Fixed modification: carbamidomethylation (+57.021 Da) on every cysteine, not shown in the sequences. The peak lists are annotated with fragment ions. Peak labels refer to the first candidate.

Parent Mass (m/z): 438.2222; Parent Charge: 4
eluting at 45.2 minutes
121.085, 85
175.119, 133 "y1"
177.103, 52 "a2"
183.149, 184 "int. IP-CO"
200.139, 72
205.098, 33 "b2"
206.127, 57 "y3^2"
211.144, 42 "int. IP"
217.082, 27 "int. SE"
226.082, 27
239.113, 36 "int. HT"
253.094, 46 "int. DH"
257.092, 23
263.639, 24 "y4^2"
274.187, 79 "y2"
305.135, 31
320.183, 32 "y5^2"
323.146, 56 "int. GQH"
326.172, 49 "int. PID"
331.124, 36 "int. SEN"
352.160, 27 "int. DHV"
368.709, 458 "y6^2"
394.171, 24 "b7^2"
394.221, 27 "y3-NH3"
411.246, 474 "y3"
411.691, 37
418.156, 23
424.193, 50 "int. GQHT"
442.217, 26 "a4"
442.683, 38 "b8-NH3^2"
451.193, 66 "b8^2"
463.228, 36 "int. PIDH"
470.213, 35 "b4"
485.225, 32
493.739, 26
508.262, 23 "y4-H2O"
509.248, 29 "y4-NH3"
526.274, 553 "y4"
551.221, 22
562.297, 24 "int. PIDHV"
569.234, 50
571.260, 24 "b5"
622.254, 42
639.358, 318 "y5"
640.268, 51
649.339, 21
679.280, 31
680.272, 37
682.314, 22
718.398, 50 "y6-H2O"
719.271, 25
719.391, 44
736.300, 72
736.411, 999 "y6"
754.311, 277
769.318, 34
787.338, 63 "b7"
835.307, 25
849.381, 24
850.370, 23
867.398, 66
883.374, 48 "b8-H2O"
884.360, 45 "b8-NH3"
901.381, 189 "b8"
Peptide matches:
#1 FGQHTSENIPIDHVR [50%]
#2 FGQHTSENIPLDHVR [50%]
Mass alone cannot separate the I and L versions.
Neutral mass: 1748.860 Da

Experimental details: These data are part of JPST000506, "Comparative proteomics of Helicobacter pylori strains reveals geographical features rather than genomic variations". Experimental condition: organism: Helicobacter pylori. Cleavage enzyme: trypsin.